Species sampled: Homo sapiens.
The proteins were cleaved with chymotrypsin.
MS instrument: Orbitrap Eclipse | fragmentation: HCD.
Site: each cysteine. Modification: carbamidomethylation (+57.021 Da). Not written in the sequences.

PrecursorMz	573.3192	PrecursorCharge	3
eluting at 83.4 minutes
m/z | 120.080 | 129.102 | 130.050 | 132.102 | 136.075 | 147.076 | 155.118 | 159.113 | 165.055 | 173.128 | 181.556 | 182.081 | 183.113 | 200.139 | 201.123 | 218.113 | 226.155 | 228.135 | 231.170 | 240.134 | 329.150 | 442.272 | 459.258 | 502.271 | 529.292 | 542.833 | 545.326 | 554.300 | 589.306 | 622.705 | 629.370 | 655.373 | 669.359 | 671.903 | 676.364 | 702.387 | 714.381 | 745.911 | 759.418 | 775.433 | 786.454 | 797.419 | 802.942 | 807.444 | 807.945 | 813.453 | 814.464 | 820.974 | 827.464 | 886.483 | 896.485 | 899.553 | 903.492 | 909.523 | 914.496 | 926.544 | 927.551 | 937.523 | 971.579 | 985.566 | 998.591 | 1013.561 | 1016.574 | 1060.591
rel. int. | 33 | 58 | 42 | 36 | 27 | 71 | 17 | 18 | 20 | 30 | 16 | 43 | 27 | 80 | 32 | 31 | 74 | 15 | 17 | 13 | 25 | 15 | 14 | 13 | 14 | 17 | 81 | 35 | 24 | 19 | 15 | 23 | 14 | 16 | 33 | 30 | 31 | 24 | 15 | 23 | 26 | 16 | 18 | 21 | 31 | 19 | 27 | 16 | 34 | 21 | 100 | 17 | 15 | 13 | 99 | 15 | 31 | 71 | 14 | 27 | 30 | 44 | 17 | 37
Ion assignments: 147.076 [y1], 218.113 [y2], 676.364 [y7], 775.433 [y8], 903.492 [y9], 1016.574 [y10], 629.370 [y12^2], 759.418 [y14^2], 802.942 [y15^2], 201.123 [b2], 589.306 [b5], 702.387 [b6], 671.903 [b12^2], 786.454 [b15^2], 130.050 [y1-NH3], 183.113 [b2-H2O], 173.128 [a2], 502.271 [internal-MEKI]
Likeliest peptide: LSMEKIIQVAKTSAAQ, highly likely
Chemical formula: C74H132N20O24S
Calculated mass: 1716.9444 Da
Precursor error: -5.0 ppm
Protein's organism: Homo sapiens